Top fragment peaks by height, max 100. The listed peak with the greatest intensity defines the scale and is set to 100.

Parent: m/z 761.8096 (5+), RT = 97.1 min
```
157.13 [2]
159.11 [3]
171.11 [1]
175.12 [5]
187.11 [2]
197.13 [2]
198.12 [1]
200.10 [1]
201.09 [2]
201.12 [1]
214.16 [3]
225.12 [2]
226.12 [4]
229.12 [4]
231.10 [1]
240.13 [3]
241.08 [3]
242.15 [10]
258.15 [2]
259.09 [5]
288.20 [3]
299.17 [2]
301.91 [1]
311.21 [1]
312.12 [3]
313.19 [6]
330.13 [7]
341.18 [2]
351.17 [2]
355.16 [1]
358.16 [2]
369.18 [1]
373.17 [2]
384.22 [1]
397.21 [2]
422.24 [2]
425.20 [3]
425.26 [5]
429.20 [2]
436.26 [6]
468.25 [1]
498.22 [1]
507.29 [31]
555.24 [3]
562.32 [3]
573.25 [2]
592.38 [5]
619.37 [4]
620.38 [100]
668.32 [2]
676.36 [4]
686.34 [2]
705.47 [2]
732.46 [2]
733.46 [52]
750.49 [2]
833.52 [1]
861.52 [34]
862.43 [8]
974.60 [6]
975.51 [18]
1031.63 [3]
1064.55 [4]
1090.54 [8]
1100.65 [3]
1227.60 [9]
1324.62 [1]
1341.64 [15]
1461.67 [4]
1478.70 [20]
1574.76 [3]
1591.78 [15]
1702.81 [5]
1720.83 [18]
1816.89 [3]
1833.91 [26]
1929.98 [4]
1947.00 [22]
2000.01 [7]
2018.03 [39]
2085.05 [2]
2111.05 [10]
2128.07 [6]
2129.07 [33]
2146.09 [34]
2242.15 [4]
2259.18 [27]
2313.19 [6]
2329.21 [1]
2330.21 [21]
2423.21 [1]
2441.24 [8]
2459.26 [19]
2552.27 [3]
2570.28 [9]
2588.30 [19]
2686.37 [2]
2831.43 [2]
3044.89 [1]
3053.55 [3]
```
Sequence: (tmtpro)-MALIQLGSVEEAIQALIELHNHDLGENHHLR - confident, 99%
Mods: a TMTpro tag on the N-terminus | Formula: C160[13C]7H271N47[15N]2O50S | Matched intensity: 91% | Backbone bonds with an ion: 28 of 30 | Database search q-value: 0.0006 | Order taken from the database: S8-V9, G25-E26
Explained peaks:
mz,ion
175.12,y1 +R
288.20,y2 +L
425.26,y3 +H
562.32,y4 +H
676.36,y5 +N
862.43,y7 +GE
975.51,y8 +L
1090.54,y9 +D
1227.60,y10 +H
1341.64,y11 +N
1478.70,y12 +H
1591.78,y13 +L
1720.83,y14 +E
1833.91,y15 +I
1947.00,y16 +L
2018.03,y17 +A
2146.09,y18 +Q
2259.18,y19 +I
2330.21,y20 +A
2459.26,y21 +E
2588.30,y22 +E
2831.43,y25 +GSV
436.26,b1 +(tmtpro)-M
507.29,b2 +A
620.38,b3 +L
733.46,b4 +I
861.52,b5 +Q
974.60,b6 +L
1031.63,b7 +G
1324.62,y11-NH3
1461.67,y12-NH3
1574.76,y13-NH3
1702.81,y14-H2O
1816.89,y15-NH3
1929.98,y16-NH3
2000.01,y17-H2O
2128.07,y18-H2O
2129.07,y18-NH3
1064.55,y18-H2O(2+)
2242.15,y19-NH3
2313.19,y20-NH3
2441.24,y21-H2O
2570.28,y22-H2O
1100.65,b8-H2O
592.38,a3
705.47,a4
833.52,a5
159.11,int. SV-CO
171.11,int. LG
187.11,int. SV
200.10,int. QA
201.09,int. EA
201.12,int. VE-CO
214.16,int. IQ-CO
229.12,int. VE
231.10,int. EE-CO
240.13,int. LGS-H2O
241.08,int. EE-H2O
242.15,int. IQ
258.15,int. LGS
259.09,int. EE
299.17,int. QLG
312.12,int. EEA-H2O
313.19,int. AIQ
330.13,int. EEA
358.16,int. VEE
373.17,int. GSVE
384.22,int. AIQA
429.20,int. VEEA

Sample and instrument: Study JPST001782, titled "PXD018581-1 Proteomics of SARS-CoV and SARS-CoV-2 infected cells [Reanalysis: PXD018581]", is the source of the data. Experimental condition: organism: Homo sapiens; strain: H1299; material: cells. Digested with trypsin. The peptides were measured on Q Exactive HF-X.